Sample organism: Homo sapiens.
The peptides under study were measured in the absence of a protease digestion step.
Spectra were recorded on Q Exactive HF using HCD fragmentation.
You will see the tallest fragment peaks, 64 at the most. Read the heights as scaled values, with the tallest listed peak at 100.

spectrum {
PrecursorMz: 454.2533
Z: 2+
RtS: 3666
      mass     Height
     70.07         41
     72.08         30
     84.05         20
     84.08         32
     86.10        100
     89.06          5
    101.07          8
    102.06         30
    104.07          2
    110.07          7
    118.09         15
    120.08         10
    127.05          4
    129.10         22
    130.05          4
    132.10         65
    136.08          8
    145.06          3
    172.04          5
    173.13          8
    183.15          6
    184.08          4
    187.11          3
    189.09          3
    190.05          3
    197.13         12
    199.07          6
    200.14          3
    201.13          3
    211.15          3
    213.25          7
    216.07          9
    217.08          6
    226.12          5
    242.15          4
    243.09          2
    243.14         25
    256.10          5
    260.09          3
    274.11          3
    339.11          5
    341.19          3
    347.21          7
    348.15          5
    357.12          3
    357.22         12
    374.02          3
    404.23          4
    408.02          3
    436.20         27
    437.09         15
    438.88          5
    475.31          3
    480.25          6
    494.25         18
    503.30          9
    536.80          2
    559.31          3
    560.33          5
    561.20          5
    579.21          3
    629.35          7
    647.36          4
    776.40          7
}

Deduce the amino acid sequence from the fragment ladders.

A precursor at m/z 454.2533 with charge 2+ means a neutral mass of 906.492 Da.

Reading from the N-terminal end, the b series starts at a proton (1.007):
b2 200.14: +199.13 = a gap that may be A + K (this step gives no order)
b3 347.21: +147.07 = F
b4 404.23: +57.02 = G
b5 503.30: +99.07 = V
b6 560.33: +57.03 = G
b7 647.36: +87.03 = S
b8 776.40: +129.04 = E
Going from the last b ion to the whole peptide (MH+ minus water): 113.09 = L/I

So far the sequence reads {199.13}FGVGSEL, with masses in place of the unread parts. L = Leu or Ile.

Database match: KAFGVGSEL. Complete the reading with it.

Gap 199.13 -> KA (199.132)
Total: 906.481 Da calculated, 906.492 Da from the precursor.

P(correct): 99%
Fragment ions:
y1 132.10
b2 200.14
b3 347.21
b4 404.23
b5 503.30
b6 560.33
b7 647.36
b8 776.40
y2-H2O 243.14
b7-H2O 629.35
a5 475.31
int. GSE-H2O 256.10
int. GSE 274.11
immonium V 72.08
immonium E-H2O 84.05
immonium K-NH3 84.08
immonium L/I 86.10
immonium E 102.06
immonium F 120.08